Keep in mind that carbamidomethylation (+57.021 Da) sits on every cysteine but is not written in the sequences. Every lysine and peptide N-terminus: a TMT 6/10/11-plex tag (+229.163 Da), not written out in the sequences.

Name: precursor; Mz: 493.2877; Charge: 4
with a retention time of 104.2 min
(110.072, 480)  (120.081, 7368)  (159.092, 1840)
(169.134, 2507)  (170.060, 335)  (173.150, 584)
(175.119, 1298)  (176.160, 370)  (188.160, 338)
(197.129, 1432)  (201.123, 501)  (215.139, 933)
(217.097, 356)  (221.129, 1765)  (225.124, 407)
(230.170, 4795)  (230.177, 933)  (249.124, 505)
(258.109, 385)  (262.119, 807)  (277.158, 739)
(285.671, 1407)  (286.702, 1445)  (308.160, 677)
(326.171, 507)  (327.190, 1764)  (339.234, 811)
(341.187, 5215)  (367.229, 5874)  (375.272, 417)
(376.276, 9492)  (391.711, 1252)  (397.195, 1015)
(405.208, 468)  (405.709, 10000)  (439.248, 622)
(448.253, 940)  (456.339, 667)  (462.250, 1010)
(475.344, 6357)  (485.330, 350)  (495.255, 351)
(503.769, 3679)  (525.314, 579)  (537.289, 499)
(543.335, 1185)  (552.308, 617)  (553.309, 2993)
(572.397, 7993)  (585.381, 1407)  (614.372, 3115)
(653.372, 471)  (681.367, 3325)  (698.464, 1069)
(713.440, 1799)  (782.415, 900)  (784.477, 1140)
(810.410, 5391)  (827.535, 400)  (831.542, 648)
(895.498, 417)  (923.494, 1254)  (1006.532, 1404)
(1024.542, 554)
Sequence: HWQEITFNLPVK, 0.99
Modifications: only the fixed ones
Calculated monoisotopic mass: 1969.1191 Da
Precursor mass error: +1.3 ppm
Explained intensity: 78%
Bond coverage: 9 of 11
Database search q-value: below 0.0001
Organism: Homo sapiens
Precursor neutral mass: 1969.122 Da
Residues the ladder does not order: F7-L9
Ions assigned: 376.276 [y1]; 475.344 [y2]; 572.397 [y3]; 286.702 [y3++]; 367.229 [b1]; 553.309 [b2]; 277.158 [b2++]; 681.367 [b3]; 341.187 [b3++]; 810.410 [b4]; 405.709 [b4++]; 923.494 [b5]; 462.250 [b5++]; 1024.542 [b6]; 397.195 [b4-NH3++]; 1006.532 [b6-H2O]; 503.769 [b6-H2O++]; 339.234 [a1]; 525.314 [a2]; 653.372 [a3]; 782.415 [a4]; 895.498 [a5]; 169.134 [int(PV-CO)]; 197.129 [int(PV)]; 215.139 [int(IT)]; 221.129 [int(TF-CO)]; 249.124 [int(TF)]; 258.109 [int(QE)]; 262.119 [int(FN)]; 110.072 [imm(H)]; 120.081 [imm(F)]; 159.092 [imm(W)]; 230.170 [whole tag]

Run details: Sample from Homo sapiens. Conditions of this sample: run type: fraction series; material: cells; fraction: 7. The digest was prepared with trypsin. Fragment spectra were generated by HCD and measured on Q Exactive HF.